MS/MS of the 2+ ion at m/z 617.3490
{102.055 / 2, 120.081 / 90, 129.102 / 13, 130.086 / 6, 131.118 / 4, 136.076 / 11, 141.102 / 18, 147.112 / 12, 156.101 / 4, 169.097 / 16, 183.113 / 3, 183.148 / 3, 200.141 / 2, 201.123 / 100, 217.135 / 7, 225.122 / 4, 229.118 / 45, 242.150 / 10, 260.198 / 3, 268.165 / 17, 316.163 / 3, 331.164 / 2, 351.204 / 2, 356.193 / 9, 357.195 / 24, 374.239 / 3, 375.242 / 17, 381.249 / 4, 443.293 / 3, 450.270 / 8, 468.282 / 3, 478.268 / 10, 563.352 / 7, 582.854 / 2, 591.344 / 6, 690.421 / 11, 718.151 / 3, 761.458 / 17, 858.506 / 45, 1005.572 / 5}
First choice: DIFPAVLSLMK - 0.99
Modified residues: none
Monoisotopic mass: 1232.6839 Da
Intensity explained: 76%
Bonds covered: 7 of 10
Species: Bacillus subtilis
Stretches of unproven order: D1-I2, S8-M10
Fragment matches: 201.123 a2; 120.081 F immonium; 229.118 b2; 858.506 y8; 141.102 int. PA-CO; 268.165 int. PAV; 761.458 y7; 169.097 int. PA; 129.102 y1-H2O; 147.112 y1; 690.421 y6; 478.268 y4; 591.344 y5; 130.086 y1-NH3; 1005.572 y9; 381.249 int. PAVL; 468.282 int. PAVLS; 316.163 int. FPA

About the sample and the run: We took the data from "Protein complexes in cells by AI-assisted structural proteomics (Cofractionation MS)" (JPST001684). Sample from Bacillus subtilis subsp. subtilis str. 168. Sample conditions: strain: 168. Digestion: trypsin. Analysis was carried out on Q Exactive.